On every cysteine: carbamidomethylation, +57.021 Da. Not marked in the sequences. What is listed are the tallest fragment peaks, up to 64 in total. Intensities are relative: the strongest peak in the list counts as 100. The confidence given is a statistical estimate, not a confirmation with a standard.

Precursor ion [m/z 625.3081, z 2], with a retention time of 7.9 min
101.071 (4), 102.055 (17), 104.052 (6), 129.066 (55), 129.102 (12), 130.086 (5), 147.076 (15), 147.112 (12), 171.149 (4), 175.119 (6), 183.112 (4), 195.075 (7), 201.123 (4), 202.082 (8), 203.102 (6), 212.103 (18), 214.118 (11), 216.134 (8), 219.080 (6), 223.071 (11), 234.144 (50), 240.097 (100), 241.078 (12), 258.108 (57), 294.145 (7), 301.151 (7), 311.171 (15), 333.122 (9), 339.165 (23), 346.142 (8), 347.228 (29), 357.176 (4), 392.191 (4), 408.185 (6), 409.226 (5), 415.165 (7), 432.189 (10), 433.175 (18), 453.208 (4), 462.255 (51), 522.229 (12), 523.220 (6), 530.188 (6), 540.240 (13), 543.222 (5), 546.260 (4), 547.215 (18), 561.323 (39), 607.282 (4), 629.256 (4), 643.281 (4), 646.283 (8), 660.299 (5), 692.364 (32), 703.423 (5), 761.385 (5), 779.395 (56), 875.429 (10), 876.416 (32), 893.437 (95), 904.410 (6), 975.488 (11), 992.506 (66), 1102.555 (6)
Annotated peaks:
147.112,y1 +K
234.144,y2 +S
347.228,y3 +I
462.255,y4 +D
561.323,y5 +V
692.364,y6 +M
779.395,y7 +S
893.437,y8 +N
992.506,y9 +V
258.108,b2 +EQ
357.176,b3 +V
129.102,y1-H2O
130.086,y1-NH3
216.134,y2-H2O
761.385,y7-H2O
875.429,y8-H2O
876.416,y8-NH3
975.488,y9-NH3
1102.555,y10-H2O
240.097,b2-H2O
241.078,b2-NH3
339.165,b3-H2O
453.208,b4-H2O
540.240,b5-H2O
102.055,a1
183.112,internal-IS-H2O
201.123,internal-IS
202.082,internal-NS
214.118,internal-VN
219.080,internal-SM
301.151,internal-VNS
333.122,internal-NSM
346.142,internal-MVD
432.189,internal-VNSM
433.175,internal-SMVD
101.071,Imm-Q
104.052,Imm-M
Likeliest peptide: EQVNSMVDISK, probability 99%
Matched intensity: 77%; Cleavages seen: 9 of 10; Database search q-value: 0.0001

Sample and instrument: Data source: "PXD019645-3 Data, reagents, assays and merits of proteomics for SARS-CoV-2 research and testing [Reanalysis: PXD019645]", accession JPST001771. Experimental condition: material: cells. The proteins were cleaved with trypsin. Recorded on Orbitrap Fusion Lumos.